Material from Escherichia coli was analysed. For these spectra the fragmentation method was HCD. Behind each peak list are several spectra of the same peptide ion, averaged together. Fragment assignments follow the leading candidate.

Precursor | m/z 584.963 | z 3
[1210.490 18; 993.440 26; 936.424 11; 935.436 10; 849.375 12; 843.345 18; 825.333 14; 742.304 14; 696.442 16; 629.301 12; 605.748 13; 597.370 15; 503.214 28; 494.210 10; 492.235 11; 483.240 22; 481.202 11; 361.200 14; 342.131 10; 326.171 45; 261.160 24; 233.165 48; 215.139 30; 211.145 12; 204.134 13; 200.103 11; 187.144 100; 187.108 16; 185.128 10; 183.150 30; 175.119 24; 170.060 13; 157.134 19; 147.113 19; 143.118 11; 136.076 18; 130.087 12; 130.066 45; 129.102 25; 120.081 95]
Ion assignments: 483.240 -> y4 | 935.436 -> y8 | 261.160 -> b2 | 233.165 -> a2 | 120.081 -> immonium F | 936.424 -> y8 M+1
Sequence: LFAQGTSLDLSHPHVM
Estimated confidence: 60%